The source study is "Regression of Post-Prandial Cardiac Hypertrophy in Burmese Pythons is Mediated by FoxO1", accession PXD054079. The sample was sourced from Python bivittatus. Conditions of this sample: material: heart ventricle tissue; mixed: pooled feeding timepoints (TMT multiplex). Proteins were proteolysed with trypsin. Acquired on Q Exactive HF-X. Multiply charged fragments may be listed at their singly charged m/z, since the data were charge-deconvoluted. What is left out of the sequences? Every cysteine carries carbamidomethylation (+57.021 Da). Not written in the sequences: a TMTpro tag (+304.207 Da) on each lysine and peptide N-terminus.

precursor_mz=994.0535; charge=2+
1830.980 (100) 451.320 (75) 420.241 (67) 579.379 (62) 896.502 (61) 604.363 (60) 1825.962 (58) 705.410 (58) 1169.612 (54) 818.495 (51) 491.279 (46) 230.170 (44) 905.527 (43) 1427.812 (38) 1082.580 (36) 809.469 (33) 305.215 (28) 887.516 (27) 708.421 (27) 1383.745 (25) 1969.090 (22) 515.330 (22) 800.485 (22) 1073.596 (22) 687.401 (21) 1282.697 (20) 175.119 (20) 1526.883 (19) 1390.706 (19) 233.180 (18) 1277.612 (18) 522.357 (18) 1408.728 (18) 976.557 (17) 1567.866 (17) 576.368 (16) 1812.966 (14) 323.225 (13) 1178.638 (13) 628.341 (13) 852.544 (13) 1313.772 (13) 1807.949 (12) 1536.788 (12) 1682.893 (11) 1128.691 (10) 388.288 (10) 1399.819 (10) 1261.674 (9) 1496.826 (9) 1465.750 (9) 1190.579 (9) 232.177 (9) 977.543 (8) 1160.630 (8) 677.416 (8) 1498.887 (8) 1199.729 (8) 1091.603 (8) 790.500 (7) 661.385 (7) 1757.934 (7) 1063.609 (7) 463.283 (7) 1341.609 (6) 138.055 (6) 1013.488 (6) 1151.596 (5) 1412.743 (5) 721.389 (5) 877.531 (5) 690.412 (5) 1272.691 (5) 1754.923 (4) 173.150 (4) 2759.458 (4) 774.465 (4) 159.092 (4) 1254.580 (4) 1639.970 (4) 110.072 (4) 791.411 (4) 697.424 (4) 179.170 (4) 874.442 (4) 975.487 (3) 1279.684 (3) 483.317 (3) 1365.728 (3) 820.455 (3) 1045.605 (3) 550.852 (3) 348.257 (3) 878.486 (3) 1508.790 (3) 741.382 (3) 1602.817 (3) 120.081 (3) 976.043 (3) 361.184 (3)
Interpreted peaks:
ion	m/z
W immonium	159.092
tag ion	305.215
b1	420.241
y1	451.320
a2	463.283
b2	491.279
y2	522.357
a3	576.368
y3	579.379
b3	604.363
a4	677.416
b4-H2O	687.401
y4-H2O	690.412
b4	705.410
y4	708.421
a5	790.500
b5-H2O	800.485
y5	809.469
b5	818.495
a6	877.531
y6-H2O	878.486
b6-H2O	887.516
y6	896.502
b6	905.527
a7	1063.609
b7-H2O	1073.596
y7	1082.580
b7	1091.603
y8-H2O	1151.596
b8-H2O	1160.630
y8	1169.612
b8	1178.638
b9-H2O	1261.674
b9	1279.684
y9	1282.697
y10-H2O	1365.728
y10	1383.745
b10-H2O	1390.706
b10	1408.728
b11	1465.750
y11	1496.826
a12	1508.790
b12	1536.788
y12	1567.866
Proposed peptide: DALTLSWSTEGAK (almost certain, 99%)
Chemical formula: C76[13C]14H145N17[15N]4O28 | Monoisotopic mass: 1986.0919 Da | Precursor mass error: +0.3 ppm | Bond coverage: 12 of 12 | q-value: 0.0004 | Source protein: SUMO-activating enzyme subunit 1 (SAE1, A0A9F2R2J5) | Position in protein: 200-212 | Protein's organism: Python bivittatus